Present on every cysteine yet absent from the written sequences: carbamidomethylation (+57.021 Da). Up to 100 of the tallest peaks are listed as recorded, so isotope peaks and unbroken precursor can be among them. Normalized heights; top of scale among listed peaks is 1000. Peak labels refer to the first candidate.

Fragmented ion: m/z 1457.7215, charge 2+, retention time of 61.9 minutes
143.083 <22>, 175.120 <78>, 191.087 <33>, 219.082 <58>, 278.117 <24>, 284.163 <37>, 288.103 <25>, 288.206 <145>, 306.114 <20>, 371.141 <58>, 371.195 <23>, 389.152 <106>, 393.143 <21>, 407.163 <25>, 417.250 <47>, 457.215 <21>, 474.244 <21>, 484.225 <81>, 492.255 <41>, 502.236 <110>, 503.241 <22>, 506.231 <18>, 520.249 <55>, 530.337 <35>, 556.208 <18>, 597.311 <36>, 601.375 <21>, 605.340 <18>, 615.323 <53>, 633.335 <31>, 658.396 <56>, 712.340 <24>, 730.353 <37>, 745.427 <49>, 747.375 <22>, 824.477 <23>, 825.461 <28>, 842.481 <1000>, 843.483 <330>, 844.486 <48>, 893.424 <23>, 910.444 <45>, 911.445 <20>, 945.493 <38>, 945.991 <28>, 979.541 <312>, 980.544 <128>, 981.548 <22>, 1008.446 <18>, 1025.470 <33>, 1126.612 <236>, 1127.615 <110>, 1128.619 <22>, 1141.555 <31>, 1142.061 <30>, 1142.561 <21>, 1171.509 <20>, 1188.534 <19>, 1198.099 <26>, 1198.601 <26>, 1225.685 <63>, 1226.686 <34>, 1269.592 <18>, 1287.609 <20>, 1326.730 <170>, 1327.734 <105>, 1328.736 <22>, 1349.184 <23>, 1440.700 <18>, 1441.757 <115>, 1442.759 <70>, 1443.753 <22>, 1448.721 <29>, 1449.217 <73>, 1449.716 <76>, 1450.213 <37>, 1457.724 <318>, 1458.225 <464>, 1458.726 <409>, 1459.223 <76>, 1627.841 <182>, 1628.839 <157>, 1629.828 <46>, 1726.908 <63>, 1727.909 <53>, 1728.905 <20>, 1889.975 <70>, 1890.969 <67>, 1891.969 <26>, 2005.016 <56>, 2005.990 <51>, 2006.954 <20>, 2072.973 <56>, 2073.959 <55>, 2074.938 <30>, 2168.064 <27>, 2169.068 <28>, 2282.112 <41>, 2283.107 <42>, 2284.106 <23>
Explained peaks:
y8	842.481
parent 2+ isotope	1458.225
parent 2+ 2nd isotope	1458.726
y8 isotope	843.483
parent 2+	1457.724
y9	979.541
y10	1126.612
y14	1627.841
y12	1326.730
y14 isotope	1628.839
y2	288.206
y9 isotope	980.544
y13	1441.757
y10 isotope	1127.615
b5-H2O	502.236
b4-H2O	389.152
y12 isotope	1327.734
y1	175.120
parent 2+ 3rd isotope	1459.223
parent-NH3 2+ isotope	1449.716
parent-NH3 2+	1449.217
y16	1889.975
y13 isotope	1442.759
y16 isotope	1890.969
y11	1225.685
y15	1726.908
b2	219.082
b17	2072.973
y6	658.396
y17	2005.016
b17 isotope	2073.959
b5	520.249
b6-H2O	615.323
y15 isotope	1727.909
y7	745.427
y8 2nd isotope	844.486
y3	417.250
y14 2nd isotope	1629.828
b8	910.444
y19 isotope	2283.107
y19	2282.112
a5	492.255
y16 2+	945.493
b7-NH3	730.353
parent-NH3 2+ 2nd isotope	1450.213
y4	530.337
y11 isotope	1226.686
b9	1025.470
a2	191.087
b6	633.335
y19 2+	1141.555
y19 2+ isotope	1142.061
parent-H2O 2+	1448.721
y16 2+ isotope	945.991
y18 isotope	2169.068
y8-NH3	825.461
y18	2168.064
y20 2+ isotope	1198.601
y16 2nd isotope	1891.969
y20 2+	1198.099
b3-H2O	288.103
b4	407.163
a3	278.117
y8-H2O	824.477
y19 2nd isotope	2284.106
b8-NH3	893.424
internal-GAIE	371.195
y9 2nd isotope	981.548
y12 2nd isotope	1328.736
y13 2nd isotope	1443.753
b5-H2O isotope	503.241
b7	747.375
y10 2nd isotope	1128.619
y5	601.375
internal-NYD	393.143
y19 2+ 2nd isotope	1142.561
b8 isotope	911.445
b11	1287.609
b10-NH3	1171.509
y15 2nd isotope	1728.905
b3	306.114
b10	1188.534
a6	605.340
internal-NYDY	556.208
b9-NH3	1008.446
internal-LNYD	506.231
b11-H2O	1269.592
Match: SMSTLLNYDYVWDTVFHPSGAIEIR
Conf.: 99%
Modified residues: none; Elemental formula: C133H196N32O40S; Intensity explained: 94%; Bonds covered: 23 of 24; Precursor neutral mass: 2913.428 Da

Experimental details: Species of origin: Homo sapiens. Digestion of the proteins employed trypsin. Fragmentation = HCD.